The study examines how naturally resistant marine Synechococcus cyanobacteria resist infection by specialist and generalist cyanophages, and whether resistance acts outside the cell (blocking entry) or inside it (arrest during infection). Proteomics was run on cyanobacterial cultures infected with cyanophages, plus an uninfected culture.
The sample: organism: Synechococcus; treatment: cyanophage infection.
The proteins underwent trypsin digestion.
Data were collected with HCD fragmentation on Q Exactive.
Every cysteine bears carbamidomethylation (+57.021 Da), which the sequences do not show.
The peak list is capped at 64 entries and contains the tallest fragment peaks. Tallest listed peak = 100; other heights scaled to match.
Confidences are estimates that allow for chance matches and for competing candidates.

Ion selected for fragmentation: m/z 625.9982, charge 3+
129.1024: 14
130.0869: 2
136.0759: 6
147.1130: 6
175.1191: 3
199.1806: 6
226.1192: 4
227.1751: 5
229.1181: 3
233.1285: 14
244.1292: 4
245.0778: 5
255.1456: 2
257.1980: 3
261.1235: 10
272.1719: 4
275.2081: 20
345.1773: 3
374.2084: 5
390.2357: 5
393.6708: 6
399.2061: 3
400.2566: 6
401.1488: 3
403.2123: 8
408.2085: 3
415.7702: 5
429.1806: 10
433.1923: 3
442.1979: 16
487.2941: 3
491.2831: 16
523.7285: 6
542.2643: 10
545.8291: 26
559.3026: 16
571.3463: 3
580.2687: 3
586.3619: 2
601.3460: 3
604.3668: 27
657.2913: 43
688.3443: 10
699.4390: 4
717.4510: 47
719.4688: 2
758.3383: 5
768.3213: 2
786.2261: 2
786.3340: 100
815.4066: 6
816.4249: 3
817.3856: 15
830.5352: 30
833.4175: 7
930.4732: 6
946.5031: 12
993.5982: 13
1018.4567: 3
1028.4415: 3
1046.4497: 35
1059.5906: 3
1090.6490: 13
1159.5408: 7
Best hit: M(ox)E(-h2o)AVLDEPYILLTDKK
Match probability: 60%
Could also be: M(ox)EAVLDE(-h2o)PYILLTDKK [25%]
Fragment annotation, assuming the first:
y1-18	129.1024
y1-17	130.0869
Y immonium	136.0759
y1	147.1130
internal IL-28	199.1806
internal IL	227.1751
internal LD	229.1181
internal PY-28	233.1285
internal DK	244.1292
internal DE	245.0778
y2-18	257.1980
internal PY	261.1235
y2	275.2081
internal TDK	345.1773
internal PYI	374.2084
y3	390.2357
y7(2+)	415.7702
b4	429.1806
internal PYIL	487.2941
y4	491.2831
b5	542.2643
y9(2+)	545.8291
y5-18	586.3619
y10-18(2+)	601.3460
y5	604.3668
b6	657.2913
y6-18	699.4390
y6	717.4510
a7	758.3383
b7-18	768.3213
b7	786.3340
y7	830.5352
y8	993.5982
a9	1018.4567
b9-18	1028.4415
b9	1046.4497
y9	1090.6490
b10	1159.5408